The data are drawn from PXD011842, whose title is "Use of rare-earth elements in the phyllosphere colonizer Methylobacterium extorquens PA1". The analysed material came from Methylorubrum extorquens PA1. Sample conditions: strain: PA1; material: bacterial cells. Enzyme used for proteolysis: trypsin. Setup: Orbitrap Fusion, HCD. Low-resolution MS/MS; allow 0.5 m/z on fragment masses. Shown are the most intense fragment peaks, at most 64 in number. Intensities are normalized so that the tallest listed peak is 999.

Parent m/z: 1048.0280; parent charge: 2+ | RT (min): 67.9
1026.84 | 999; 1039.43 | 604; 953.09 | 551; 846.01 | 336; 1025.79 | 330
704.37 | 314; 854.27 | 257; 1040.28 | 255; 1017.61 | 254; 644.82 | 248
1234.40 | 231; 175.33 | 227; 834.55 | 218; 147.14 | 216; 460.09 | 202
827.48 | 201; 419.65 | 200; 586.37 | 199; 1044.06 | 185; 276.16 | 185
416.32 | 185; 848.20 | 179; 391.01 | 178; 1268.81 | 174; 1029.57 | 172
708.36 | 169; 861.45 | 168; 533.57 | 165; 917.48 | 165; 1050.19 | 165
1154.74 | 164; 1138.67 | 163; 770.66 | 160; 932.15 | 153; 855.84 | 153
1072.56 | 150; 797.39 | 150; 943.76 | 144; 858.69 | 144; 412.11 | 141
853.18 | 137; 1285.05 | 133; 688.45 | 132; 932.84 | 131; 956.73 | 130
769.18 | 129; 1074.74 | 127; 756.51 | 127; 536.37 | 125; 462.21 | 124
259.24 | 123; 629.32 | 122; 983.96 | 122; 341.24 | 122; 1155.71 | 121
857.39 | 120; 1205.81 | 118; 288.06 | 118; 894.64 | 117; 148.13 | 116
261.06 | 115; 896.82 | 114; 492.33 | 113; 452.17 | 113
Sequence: (+43.01)-TVGERGPATLENYQFIEK (prob. 0.80)
Observed mass: 2094.041 Da
Fragment matches: 147.14 = y1; 276.16 = y2; 536.37 = y4; 586.37 = b5; 827.48 = y6; 1039.43 = precursor-H2O 2+; 1154.74 = b11; 1155.71 = b11 13C; 1268.81 = b12